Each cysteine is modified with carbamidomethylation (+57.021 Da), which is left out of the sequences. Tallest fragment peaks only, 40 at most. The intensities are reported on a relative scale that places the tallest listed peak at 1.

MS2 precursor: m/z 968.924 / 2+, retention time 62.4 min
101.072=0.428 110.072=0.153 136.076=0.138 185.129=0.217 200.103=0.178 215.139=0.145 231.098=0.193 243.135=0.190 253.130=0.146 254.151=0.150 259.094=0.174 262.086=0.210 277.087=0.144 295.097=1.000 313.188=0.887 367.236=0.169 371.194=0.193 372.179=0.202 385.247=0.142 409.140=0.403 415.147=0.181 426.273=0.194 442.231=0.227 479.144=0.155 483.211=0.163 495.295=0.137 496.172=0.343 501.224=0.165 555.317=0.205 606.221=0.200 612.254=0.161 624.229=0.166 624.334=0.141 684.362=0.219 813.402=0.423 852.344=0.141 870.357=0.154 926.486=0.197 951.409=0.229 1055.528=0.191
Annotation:
- y2 +M(ox)E, 295.097
- y3 +N, 409.140
- y4 +S, 496.172
- y5 +Q, 624.229
- b2 +IA, 185.129
- b3 +Q, 313.188
- b4 +L, 426.273
- b5 +E, 555.317
- b6 +E, 684.362
- b7 +E, 813.402
- b8 +L, 926.486
- b9 +E, 1055.528
- y2-CH4SO, 231.098
- y2-H2O, 277.087
- y4-NH3, 479.144
- y5-H2O, 606.221
- int. AQ, 200.103
- int. LE-CO, 215.139
- int. LE, 243.135
- int. EE, 259.094
- int. NM(ox), 262.086
- int. QLE, 371.194
- int. LEE, 372.179
- int. AQLE, 442.231
- int. LEEE, 501.224
- immonium Q, 101.072
Proposed peptides:
  IAQLEEELEEEQSNM(ox)E, probability 0.99
Mods: oxidation on M15
Formula: C78H125N19O36S
Calculated mass: 1935.8255 Da
Intensity explained: 77%
Backbone bonds with an ion: 12 of 15
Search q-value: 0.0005
Source protein: Myosin-10 (MYH10, P35580)
Neutral mass: 1935.833 Da

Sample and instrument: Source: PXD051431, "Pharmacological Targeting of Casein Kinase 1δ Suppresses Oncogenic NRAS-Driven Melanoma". The sample derives from Homo sapiens. Conditions of this sample: strain: SK-MEL-103; material: cells; treatment: bait: FLAG-S-NRAS Q61R; extract: tandem affinity purification (anti-FLAG then S-protein). Digestion: trypsin. Peptides were fragmented with HCD and the spectra were recorded on Q Exactive.